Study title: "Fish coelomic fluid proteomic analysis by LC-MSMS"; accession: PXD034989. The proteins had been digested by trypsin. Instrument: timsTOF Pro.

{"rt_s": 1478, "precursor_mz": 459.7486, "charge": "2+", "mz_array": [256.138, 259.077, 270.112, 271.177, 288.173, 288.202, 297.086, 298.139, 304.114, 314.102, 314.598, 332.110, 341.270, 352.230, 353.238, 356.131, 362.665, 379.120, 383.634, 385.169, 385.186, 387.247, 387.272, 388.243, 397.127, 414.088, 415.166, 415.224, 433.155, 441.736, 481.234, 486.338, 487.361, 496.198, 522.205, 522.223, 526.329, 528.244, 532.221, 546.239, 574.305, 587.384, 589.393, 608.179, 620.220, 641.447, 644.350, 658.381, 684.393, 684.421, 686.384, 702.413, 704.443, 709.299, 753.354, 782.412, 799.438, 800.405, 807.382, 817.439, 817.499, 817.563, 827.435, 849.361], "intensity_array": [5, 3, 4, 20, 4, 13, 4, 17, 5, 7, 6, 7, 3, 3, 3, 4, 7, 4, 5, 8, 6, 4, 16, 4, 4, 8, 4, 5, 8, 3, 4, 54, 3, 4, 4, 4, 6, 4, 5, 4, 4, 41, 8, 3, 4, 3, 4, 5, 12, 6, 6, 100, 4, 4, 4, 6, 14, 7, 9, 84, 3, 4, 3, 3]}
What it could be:
1) TDDTVVLR: 0.99
Mods: none; Calculated monoisotopic mass: 917.4818 Da; Mass error: +0.9 ppm; Matched intensity: 61%; Cleavages seen: 6 of 7; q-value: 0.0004; Order not fixed by the main ion series: L7-R8
Annotation: 288.20 [y2] | 387.27 [y3] | 486.34 [y4] | 587.38 [y5] | 702.41 [y6] | 817.44 [y7] | 332.11 [b3] | 433.16 [b4] | 532.22 [b5] | 271.18 [y2-NH3] | 684.39 [y6-H2O] | 799.44 [y7-H2O] | 800.41 [y7-NH3] | 304.11 [a3]